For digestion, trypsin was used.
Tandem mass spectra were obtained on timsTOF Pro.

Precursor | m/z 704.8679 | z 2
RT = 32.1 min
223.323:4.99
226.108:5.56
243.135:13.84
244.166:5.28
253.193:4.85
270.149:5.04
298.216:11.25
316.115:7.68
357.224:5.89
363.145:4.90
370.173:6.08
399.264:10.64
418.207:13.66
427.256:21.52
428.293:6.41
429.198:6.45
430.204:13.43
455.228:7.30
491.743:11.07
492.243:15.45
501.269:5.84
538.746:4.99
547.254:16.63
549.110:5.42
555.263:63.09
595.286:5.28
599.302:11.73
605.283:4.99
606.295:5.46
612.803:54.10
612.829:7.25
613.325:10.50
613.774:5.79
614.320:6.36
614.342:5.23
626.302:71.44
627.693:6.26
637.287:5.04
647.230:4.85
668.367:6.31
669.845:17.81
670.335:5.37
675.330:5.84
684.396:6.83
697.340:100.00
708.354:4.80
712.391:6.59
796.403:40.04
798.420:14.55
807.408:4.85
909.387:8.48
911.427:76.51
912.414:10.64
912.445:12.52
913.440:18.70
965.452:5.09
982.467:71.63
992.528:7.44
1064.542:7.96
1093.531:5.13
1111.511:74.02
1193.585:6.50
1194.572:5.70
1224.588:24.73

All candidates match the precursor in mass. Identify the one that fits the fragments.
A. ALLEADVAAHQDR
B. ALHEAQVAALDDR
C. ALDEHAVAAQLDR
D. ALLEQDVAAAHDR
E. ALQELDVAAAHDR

The answer is A, ALLEADVAAHQDR.

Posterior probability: 0.99
Marked peaks: 697.340 = y6 | 911.427 = y8 | 1111.511 = y10 | 982.467 = y9 | 626.302 = y5 | 555.263 = y4 | 612.803 = y11++ | 796.403 = y7 | 1224.588 = y11 | 427.256 = b4 | 547.254 = y10-H2O++ | 243.135 = internal-LE | 418.207 = y3 | 298.216 = b3 | 491.743 = y9++ | 399.264 = a4 | 613.325 = b6 | 316.115 = internal-EAD | 684.396 = a7 | 712.391 = b7 | 429.198 = internal-LEAD | 965.452 = y9-NH3